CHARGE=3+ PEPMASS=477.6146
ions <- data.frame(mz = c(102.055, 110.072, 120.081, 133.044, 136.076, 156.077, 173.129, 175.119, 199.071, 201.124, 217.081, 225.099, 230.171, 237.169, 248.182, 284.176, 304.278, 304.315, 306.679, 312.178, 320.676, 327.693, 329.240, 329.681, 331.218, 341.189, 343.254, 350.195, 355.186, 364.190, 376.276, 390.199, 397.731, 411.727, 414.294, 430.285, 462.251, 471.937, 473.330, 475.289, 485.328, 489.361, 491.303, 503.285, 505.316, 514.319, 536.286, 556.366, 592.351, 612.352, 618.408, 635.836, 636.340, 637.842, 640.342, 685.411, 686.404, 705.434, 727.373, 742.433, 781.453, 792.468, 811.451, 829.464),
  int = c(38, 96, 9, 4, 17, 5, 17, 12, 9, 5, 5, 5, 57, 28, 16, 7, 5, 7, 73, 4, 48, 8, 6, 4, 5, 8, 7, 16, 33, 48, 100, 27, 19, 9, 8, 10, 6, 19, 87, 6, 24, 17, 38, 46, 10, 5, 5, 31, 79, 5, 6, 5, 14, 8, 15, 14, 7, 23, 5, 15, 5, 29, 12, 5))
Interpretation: (tmt)-LAAAEGSEPK(tmt) - very high, 99%
PTMs: a TMT 6/10/11-plex tag on the N-terminus and a TMT 6/10/11-plex tag on K10
Elemental formula: C57[13C]8H109N13[15N]2O20
Calculated mass: 1429.8182 Da
Mass error: +2.6 ppm
Intensity explained: 34%
Backbone bonds with an ion: 9 of 9
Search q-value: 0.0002
Species: Rattus norvegicus
Measured neutral mass: 1429.822 Da
Fragment assignments: 376.276 y1 | 473.330 y2 | 230.171 whole tag | 102.055 immonium E | 556.366 b4 | 237.169 y2^2 | 485.328 b3 | 471.937 prec-NH3^3 | 742.433 b6 | 685.411 b5 | 811.451 b7-H2O | 414.294 b2 | 343.254 b1 | 829.464 b7 | 536.286 y9-NH3^2
Likely co-fragmented peptide: (tmt)-C(cam)LHSLTDK(tmt) (3+, m/z 477.94): 491.303 y2 | 503.285 b2 | 592.351 y3 | 640.342 b3 | 705.434 y4 | 792.468 y5

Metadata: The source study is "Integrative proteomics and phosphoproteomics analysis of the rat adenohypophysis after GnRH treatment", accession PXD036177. The biological material was derived from Rattus norvegicus. Experimental condition: material: adenohypophysis; multiplexed conditions: negative control and GnRH (gonadorelin) treated. Protease used: trypsin. Instrument: Q Exactive HF, HCD.